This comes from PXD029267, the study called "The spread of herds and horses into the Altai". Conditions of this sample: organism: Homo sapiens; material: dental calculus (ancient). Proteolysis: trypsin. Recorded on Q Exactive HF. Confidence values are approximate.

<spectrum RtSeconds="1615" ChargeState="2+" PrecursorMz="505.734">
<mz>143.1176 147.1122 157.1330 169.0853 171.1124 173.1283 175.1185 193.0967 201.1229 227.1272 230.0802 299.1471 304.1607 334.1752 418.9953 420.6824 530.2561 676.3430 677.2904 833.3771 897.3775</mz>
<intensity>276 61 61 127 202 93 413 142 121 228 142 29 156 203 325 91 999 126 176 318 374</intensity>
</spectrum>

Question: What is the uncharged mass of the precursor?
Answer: 1009.453 Da, the result of (m/z minus 1.00728) times 2.

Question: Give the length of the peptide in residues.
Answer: The peptide has 8 residues.

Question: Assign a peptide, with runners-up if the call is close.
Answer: IGYM(+15.99)PEER [0.99]

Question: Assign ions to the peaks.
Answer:
a2	143.1176
b2	171.1124
y1	175.1185
y2	304.1607
b3	334.1752
y6(2+)	420.6824
y4	530.2561
y5	677.2904
y7-CH4SO	833.3771
y7	897.3775

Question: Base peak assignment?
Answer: The identity of the m/z 530.2561 peak is y4: the last 4 residues (PEER), charge 1+.

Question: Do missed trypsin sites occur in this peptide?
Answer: Zero missed sites.

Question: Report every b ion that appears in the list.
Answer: b2 and b3.

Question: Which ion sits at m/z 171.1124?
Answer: mz=171.1124; ion=b2; description=the first 2 residues (IG), charge 1+